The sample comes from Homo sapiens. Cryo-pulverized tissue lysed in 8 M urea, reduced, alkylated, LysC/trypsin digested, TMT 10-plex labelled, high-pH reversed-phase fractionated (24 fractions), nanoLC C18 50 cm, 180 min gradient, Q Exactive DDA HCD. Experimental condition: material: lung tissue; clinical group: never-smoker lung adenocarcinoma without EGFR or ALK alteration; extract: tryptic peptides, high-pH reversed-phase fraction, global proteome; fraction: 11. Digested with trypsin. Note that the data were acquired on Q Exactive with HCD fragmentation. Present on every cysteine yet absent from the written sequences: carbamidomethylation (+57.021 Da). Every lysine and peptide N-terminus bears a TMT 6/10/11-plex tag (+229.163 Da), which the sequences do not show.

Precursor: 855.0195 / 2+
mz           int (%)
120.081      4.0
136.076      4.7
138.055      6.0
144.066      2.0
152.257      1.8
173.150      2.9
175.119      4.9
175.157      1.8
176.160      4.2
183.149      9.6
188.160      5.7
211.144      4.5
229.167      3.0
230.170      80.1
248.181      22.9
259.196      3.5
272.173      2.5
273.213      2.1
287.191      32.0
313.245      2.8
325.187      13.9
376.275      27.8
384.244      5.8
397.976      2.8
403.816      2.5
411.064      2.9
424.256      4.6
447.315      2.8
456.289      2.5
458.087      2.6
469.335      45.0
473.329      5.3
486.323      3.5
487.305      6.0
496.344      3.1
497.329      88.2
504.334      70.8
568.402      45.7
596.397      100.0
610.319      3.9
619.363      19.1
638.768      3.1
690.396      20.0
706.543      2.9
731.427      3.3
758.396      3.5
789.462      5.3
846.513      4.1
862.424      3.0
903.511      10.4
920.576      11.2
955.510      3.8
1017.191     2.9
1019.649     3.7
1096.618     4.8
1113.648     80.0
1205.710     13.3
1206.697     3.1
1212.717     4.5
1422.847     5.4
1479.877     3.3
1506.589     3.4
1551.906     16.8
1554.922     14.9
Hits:
- GPIVPLNVADQK - near certain
Calculated monoisotopic mass: 1708.0289 Da
Error: -2.6 ppm
Cleavages seen: 10 of 11
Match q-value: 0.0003
From protein: Solute carrier family 12 member 2 (SLC12A2, P55011)
Position in protein: 996-1007
Organism: Homo sapiens
Fragment assignments: internal PI-CO at 183.15; internal PI at 211.14; whole tag at 230.17; a1 at 259.20; b1 at 287.19; internal PLN at 325.19; y1 at 376.28; b2 at 384.24; internal VPLN at 424.26; a3 at 469.34; y2-H2O at 486.32; y2-NH3 at 487.31; b3 at 497.33; y2 at 504.33; a4 at 568.40; b4 at 596.40; internal PLNVAD at 610.32; y3 at 619.36; y4 at 690.40; y5 at 789.46; parent-NH3^2+ at 846.51; y6 at 903.51; b7 at 920.58; b8 at 1019.65; y8-NH3 at 1096.62; y8 at 1113.65; b10 at 1205.71; y9 at 1212.72; y11 at 1422.85